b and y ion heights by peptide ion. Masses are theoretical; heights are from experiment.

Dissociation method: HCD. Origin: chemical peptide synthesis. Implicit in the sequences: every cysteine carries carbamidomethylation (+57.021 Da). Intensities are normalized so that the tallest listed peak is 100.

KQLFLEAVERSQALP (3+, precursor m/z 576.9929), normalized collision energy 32
116.071 100 y1
229.155 5 y2
257.161 3 b2
370.245 5 b3
380.224 2 b6^2+
415.742 2 b7^2+
517.313 5 b4
607.848 2 b10^2+
630.397 6 b5
651.364 3 b11^2+
715.394 32 b12^2+
736.909 19 y13^2+
750.912 62 b13^2+
759.440 5 b6
800.426 2 y7
807.454 18 b14^2+
830.477 5 b7
929.545 1 b8

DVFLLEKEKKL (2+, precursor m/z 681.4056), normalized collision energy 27
132.102 1 y1
215.103 31 b2
260.197 42 y2
362.171 60 b3
388.292 21 y3
444.282 4 y7^2+
475.255 34 b4
500.824 14 y8^2+
517.334 7 y4
574.358 76 y9^2+
588.339 11 b5
615.858 100 b10^2+
623.892 15 y10^2+
645.429 15 y5
717.382 8 b6
774.472 27 y6
845.477 2 b7
887.556 41 y7
974.519 18 b8
1000.640 21 y8
1102.614 19 b9
1147.708 15 y9

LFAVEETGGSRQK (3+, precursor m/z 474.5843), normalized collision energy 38
147.113 6 y1
261.160 38 b2
275.171 3 y2
288.167 3 y5^2+
316.677 10 y6^2+
332.197 9 b3
367.201 21 y7^2+
431.272 5 y3
431.723 9 y8^2+
496.244 18 y9^2+
518.305 8 y4
545.778 12 y10^2+
575.326 26 y5
581.297 10 y11^2+
632.347 87 y6
654.831 1 y12^2+
733.395 100 y7
862.438 69 y8
991.480 80 y9
1090.549 13 y10
1161.586 1 y11

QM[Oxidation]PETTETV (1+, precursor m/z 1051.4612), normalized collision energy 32
219.134 10 y2
276.101 49 b2
348.177 3 y3
502.197 8 b4
550.272 7 y5
603.244 7 b5
704.292 4 b6
776.367 100 y7
833.335 5 b7
934.382 4 b8

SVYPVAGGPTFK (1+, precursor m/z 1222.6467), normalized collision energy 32
147.113 1 y1
187.108 3 b2
294.181 13 y2
350.171 11 b3
395.229 4 y3
447.224 9 b4
492.282 44 y4
546.292 3 b5
549.303 39 y5
606.325 66 y6
617.329 4 b6
674.351 2 b7
677.362 61 y7
731.372 4 b8
776.430 5 y8
873.483 100 y9
929.473 2 b10
1036.546 30 y10
1076.541 2 b11

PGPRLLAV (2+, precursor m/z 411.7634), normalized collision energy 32
118.086 29 y1
155.081 13 b2
189.123 23 y2
204.621 4 b4^2+
261.163 11 b5^2+
317.705 24 b6^2+
334.726 1 y6^2+
353.224 12 b7^2+
408.235 10 b4
521.319 18 b5
571.393 3 y5
634.404 42 b6
668.445 45 y6
705.441 43 b7
725.467 100 y7

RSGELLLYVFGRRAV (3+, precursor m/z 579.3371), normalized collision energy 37
328.690 7 b6^2+
345.224 7 y3
353.211 7 y6^2+
385.232 7 b7^2+
430.204 40 b4
543.289 80 b5
597.361 7 y10^2+
653.903 20 y11^2+
656.373 100 b6
705.415 20 y6
746.935 20 y13^2+
769.457 73 b7
790.451 40 y14^2+
804.484 13 y7
932.520 27 b8